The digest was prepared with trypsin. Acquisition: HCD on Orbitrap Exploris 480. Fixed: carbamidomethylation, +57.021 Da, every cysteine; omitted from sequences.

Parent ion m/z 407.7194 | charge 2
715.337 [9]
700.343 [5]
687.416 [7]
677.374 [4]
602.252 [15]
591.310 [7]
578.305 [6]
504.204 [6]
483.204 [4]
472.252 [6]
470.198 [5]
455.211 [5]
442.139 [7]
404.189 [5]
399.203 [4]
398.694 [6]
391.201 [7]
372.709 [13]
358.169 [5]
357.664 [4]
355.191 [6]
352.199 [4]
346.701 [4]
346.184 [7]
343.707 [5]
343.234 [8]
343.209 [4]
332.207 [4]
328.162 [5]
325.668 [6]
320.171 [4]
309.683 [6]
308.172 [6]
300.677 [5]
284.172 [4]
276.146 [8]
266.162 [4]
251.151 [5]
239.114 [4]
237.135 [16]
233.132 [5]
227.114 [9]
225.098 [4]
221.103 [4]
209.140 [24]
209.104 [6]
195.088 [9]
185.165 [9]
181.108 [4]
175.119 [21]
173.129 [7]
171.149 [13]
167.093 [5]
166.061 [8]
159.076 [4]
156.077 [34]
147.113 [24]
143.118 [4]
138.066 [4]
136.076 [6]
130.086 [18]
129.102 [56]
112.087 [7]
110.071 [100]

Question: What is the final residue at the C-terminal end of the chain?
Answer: H = histidine.

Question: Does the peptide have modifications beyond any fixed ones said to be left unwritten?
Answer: None to report.

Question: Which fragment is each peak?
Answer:
  110.071 imm(H)
  156.077 y1
  209.140 a2
  237.135 b2
  227.114 y2
  578.305 y5
  209.104 y2-H2O
  328.162 y3
  352.199 internal-LHT
  399.203 prec-NH3(2+)
  138.066 y1-H2O
  677.374 y6
  332.207 b3-H2O

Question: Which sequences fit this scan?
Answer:
1. HVLHTAH: 95%